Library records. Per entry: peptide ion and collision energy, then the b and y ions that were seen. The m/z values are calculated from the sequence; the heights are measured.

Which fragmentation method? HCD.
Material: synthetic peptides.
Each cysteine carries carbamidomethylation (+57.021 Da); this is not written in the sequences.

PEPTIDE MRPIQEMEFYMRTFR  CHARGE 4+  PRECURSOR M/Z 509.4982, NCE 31
```text
[175.119 130] [y1]
[249.646 30] [b4 2+]
[288.149 150] [b2]
[313.676 200] [b5 2+]
[322.187 20] [y2]
[355.692 80] [y5 2+]
[378.197 60] [b6 2+]
[385.202 20] [b3]
[423.235 30] [y3]
[437.224 100] [y6 2+]
[443.717 20] [b7 2+]
[498.286 440] [b4]
[510.758 530] [y7 2+]
[575.279 820] [y8 2+]
[579.336 30] [y4]
[626.344 240] [b5]
[635.315 70] [y14 3+]
[640.799 790] [y9 2+]
[705.321 1000] [y10 2+]
[755.387 240] [b6]
[769.350 120] [y11 2+]
```

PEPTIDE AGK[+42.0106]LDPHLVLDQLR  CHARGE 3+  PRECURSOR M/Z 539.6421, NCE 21
```text
[299.171 130] [b3]
[381.201 20] [b7 2+]
[412.255 30] [b4]
[437.743 20] [b8 2+]
[487.277 20] [b9 2+]
[497.296 40] [y8 2+]
[527.282 250] [b5]
[531.289 10] [y4]
[545.822 1000] [y9 2+]
[603.336 50] [y10 2+]
[644.373 30] [y5]
[659.878 180] [y11 2+]
[743.441 30] [y6]
[744.930 40] [y12 2+]
[773.441 30] [y13 2+]
[856.525 30] [y7]
```

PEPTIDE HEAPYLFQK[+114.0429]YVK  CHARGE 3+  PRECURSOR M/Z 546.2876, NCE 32
```text
[147.113 250] [y1]
[218.103 20] [b4 2+]
[246.181 90] [y2]
[267.109 270] [b2]
[338.146 400] [b3]
[409.245 140] [y3]
[435.199 130] [b4]
[463.758 90] [y6 2+]
[598.262 1000] [b5]
[651.382 390] [y4]
[711.346 630] [b6]
[779.441 340] [y5]
[858.414 100] [b7]
[926.509 550] [y6]
[986.473 60] [b8]
[1039.594 90] [y7]
```

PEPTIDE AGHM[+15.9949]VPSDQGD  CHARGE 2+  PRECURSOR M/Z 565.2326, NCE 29
```text
[134.045 190] [y1]
[191.066 300] [y2]
[266.125 80] [b3]
[305.144 60] [b6 2+]
[319.125 80] [y3]
[348.660 40] [b7 2+]
[406.174 200] [b8 2+]
[413.160 330] [b4]
[470.203 110] [b9 2+]
[498.714 100] [b10 2+]
[512.229 1000] [b5]
[609.281 80] [b6]
[618.237 370] [y6]
[696.313 120] [b7]
[811.340 290] [b8]
[939.399 160] [b9]
```

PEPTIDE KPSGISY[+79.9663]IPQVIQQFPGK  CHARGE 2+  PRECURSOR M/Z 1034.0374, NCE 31
```text
[147.113 30] [y1]
[204.134 60] [y2]
[226.155 260] [b2]
[301.187 1000] [y3]
[448.255 220] [y4]
[483.293 70] [b5]
[576.314 70] [y5]
[625.813 70] [b11 2+]
[704.373 150] [y6]
[746.384 40] [b13 2+]
[810.413 50] [b14 2+]
[813.354 70] [b7]
[817.457 190] [y7]
[883.948 50] [b15 2+]
[916.525 70] [y8]
[926.438 650] [b8]
[969.990 50] [y17 2+]
[1141.636 750] [y10]
[1151.550 70] [b10]
[1250.618 180] [b11]
[1254.720 60] [y11]
[1363.702 160] [b12]
[1584.782 60] [y13]
```

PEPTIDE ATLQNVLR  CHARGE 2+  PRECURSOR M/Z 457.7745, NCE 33
```text
[173.092 190] [b2]
[175.119 210] [y1]
[288.203 150] [y2]
[315.190 20] [y5 2+]
[371.732 30] [y6 2+]
[387.271 110] [y3]
[501.314 710] [y4]
[629.373 1000] [y5]
[742.457 710] [y6]
[843.505 60] [y7]
```

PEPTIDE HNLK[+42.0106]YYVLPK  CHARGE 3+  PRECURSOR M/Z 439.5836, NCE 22
```text
[147.113 160] [y1]
[228.663 30] [y4 2+]
[244.166 770] [y2]
[252.109 130] [b2]
[268.153 610] [b4 2+]
[310.194 170] [y5 2+]
[349.685 190] [b5 2+]
[357.250 440] [y3]
[365.193 60] [b3]
[391.726 120] [y6 2+]
[431.216 120] [b6 2+]
[456.318 650] [y4]
[480.751 40] [b7 2+]
[535.299 1000] [b4]
[619.381 960] [y5]
[698.362 680] [b5]
[782.445 820] [y6]
[861.425 220] [b6]
[960.494 50] [b7]
```

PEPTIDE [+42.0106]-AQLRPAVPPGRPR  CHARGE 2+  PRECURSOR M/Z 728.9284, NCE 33
```text
[175.119 410] [y1]
[242.114 880] [b2]
[272.172 720] [y2]
[355.198 250] [b3]
[473.783 180] [y9 2+]
[511.299 1000] [b4]
[551.833 90] [y10 2+]
[593.346 760] [b11 2+]
[641.873 120] [b12 2+]
[679.389 470] [b6]
[778.457 800] [b7]
[946.558 930] [y9]
[1185.685 120] [b11]
```

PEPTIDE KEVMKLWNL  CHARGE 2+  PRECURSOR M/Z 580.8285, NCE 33
```text
[132.102 292] [y1]
[246.145 709] [y2]
[258.145 417] [b2]
[357.213 542] [b3]
[432.224 250] [y3]
[458.260 292] [b7 2+]
[488.254 750] [b4]
[515.281 250] [b8 2+]
[616.349 333] [b5]
[673.403 750] [y5]
[729.433 709] [b6]
[804.444 791] [y6]
[903.512 1000] [y7]
[915.512 333] [b7]
[1032.555 583] [y8]
```